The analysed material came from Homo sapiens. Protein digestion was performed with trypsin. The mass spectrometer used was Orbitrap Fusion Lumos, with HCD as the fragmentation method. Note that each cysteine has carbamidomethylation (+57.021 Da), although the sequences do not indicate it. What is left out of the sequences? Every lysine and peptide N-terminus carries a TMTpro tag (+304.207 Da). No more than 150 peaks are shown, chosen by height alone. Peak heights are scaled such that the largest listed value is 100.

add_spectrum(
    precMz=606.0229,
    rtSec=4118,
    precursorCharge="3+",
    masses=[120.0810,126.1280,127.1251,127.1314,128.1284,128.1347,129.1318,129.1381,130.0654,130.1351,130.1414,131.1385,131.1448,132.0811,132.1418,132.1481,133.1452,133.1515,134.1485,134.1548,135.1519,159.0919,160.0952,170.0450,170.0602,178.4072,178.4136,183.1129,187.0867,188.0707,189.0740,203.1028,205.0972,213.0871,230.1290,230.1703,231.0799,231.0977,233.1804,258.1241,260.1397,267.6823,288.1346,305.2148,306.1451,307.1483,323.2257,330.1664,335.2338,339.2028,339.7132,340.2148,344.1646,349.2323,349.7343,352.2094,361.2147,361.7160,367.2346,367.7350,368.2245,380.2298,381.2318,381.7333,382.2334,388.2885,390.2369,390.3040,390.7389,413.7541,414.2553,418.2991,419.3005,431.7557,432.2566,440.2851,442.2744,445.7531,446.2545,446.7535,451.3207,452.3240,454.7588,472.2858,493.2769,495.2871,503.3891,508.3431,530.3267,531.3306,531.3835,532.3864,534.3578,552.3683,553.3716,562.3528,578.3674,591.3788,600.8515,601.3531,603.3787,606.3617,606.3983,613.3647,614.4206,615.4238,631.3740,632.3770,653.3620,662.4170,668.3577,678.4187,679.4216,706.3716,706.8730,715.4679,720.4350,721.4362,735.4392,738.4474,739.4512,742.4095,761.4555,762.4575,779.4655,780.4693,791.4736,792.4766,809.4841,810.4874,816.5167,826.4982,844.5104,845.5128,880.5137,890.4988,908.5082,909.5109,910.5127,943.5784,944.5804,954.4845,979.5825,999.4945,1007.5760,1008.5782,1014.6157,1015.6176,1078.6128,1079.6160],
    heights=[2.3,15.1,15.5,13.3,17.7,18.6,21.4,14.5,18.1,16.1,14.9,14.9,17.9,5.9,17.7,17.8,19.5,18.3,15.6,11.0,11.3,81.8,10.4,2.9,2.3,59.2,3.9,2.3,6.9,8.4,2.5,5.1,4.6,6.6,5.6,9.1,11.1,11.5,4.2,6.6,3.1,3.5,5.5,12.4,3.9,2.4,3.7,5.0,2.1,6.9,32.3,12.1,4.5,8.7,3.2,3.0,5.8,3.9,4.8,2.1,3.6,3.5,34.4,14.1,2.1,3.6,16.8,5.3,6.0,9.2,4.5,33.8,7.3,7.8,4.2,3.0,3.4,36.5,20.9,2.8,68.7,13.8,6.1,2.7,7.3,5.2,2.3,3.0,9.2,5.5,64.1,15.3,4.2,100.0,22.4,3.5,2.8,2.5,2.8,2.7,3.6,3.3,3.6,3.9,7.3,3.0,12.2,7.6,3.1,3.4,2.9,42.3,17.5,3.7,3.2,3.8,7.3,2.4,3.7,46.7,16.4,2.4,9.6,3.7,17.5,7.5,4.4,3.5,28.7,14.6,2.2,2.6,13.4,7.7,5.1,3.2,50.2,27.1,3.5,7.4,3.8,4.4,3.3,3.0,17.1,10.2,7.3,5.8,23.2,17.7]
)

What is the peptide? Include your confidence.
LLM[Oxidation]TEVAWTK
How sure: confident

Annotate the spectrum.
reporter ion: 126.1280
reporter ion: 127.1251
reporter ion: 127.1314
reporter ion: 128.1284
reporter ion: 128.1347
reporter ion: 129.1318
reporter ion: 129.1381
reporter ion: 130.1351
reporter ion: 130.1414
reporter ion: 131.1385
reporter ion: 131.1448
reporter ion: 132.1418
reporter ion: 132.1481
reporter ion: 133.1452
reporter ion: 133.1515
reporter ion: 134.1485
reporter ion: 134.1548
reporter ion: 135.1519
imm W: 159.0919
imm W iso1: 160.0952
internal-TE-CO: 203.1028
internal-TE-H2O: 213.0871
internal-AW-CO: 230.1290
internal-TE: 231.0977
internal-AW: 258.1241
internal-WT-CO: 260.1397
y(2)-H2O++: 267.6823
internal-WT: 288.1346
intact tag: 305.2148
internal-TEV: 330.1664
y(3)-NH3++: 361.2147
y(3)-NH3++ iso1: 361.7160
a(1): 390.3040
b(1): 418.2991
b(1) iso1: 419.3005
y(1): 451.3207
y(1) iso1: 452.3240
a(2): 503.3891
b(2): 531.3835
b(2) iso1: 532.3864
y(2)-H2O: 534.3578
y(2): 552.3683
y(2) iso1: 553.3716
b(3)-CH4SO: 614.4206
b(3)-CH4SO iso1: 615.4238
b(3): 678.4187
b(3) iso1: 679.4216
b(4)-CH4SO: 715.4679
y(3)-H2O: 720.4350
y(3)-H2O iso1: 721.4362
y(3): 738.4474
y(3) iso1: 739.4512
b(4)-H2O: 761.4555
b(4)-H2O iso1: 762.4575
b(4): 779.4655
b(4) iso1: 780.4693
y(4)-H2O: 791.4736
y(4)-H2O iso1: 792.4766
y(4): 809.4841
y(4) iso1: 810.4874
b(5)-CH4SO: 844.5104
b(5)-CH4SO iso1: 845.5128
a(5): 880.5137
b(5)-H2O: 890.4988
b(5): 908.5082
b(5) iso1: 909.5109
b(5) iso2: 910.5127
b(6)-CH4SO: 943.5784
b(6)-CH4SO iso1: 944.5804
a(6): 979.5825
b(6): 1007.5760
b(6) iso1: 1008.5782
b(7)-CH4SO: 1014.6157
b(7)-CH4SO iso1: 1015.6176
b(7): 1078.6128
b(7) iso1: 1079.6160

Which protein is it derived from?
Insulin-degrading enzyme (IDE, P14735), residues 688 to 697.

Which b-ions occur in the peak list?
b1, b2, b3, b4, b5, b6 and b7.

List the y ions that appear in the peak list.
y1, y2, y3 and y4.